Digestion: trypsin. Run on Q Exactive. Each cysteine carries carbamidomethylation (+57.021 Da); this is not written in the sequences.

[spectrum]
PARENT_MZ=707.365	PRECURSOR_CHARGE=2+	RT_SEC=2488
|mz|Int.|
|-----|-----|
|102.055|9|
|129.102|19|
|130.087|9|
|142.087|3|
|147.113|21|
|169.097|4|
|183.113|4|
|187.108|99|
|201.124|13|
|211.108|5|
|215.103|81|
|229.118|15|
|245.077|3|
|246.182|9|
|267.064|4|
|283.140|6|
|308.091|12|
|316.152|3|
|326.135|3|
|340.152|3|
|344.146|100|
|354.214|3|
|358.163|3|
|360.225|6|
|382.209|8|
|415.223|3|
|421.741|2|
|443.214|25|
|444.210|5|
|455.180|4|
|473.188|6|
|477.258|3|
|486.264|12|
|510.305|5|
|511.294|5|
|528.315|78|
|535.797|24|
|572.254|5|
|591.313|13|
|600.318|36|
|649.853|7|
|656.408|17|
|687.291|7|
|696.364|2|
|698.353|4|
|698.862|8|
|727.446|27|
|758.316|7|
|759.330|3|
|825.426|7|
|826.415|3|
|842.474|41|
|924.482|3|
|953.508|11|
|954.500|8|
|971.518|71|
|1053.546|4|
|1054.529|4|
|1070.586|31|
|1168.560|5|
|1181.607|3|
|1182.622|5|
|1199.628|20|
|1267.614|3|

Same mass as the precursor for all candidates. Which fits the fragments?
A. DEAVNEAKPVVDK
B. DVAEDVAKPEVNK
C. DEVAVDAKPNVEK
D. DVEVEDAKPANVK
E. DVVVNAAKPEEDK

Result: D, DVEVEDAKPANVK. Count the b and y ions that match: 4 for A, 7 for B, 7 for C, 23 for D and 6 for E.

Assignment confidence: 99%
What each peak is:
102.055	E immonium
129.102	y1-H2O
130.087	y1-NH3
147.113	y1
169.097	internal PA
187.108	a2
201.124	internal VE-CO
211.108	internal VE-H2O
215.103	b2
229.118	internal VE
245.077	internal ED
246.182	y2
283.140	internal PAN
316.152	a3
326.135	b3-H2O
340.152	internal EVE-H2O
344.146	b3
358.163	internal EVE
360.225	y3
382.209	internal PANV
415.223	a4
421.741	y8²⁺
443.214	b4
444.210	internal EDAK
473.188	internal EVED
477.258	y9-H2O²⁺
486.264	y9²⁺
528.315	y5
535.797	y10²⁺
572.254	b5
591.313	y11-H2O²⁺
600.318	y11²⁺
649.853	y12²⁺
656.408	y6
687.291	b6
727.446	y7
758.316	b7
842.474	y8
953.508	y9-H2O
954.500	y9-NH3
971.518	y9
1070.586	y10
1168.560	b11
1199.628	y11
1267.614	b12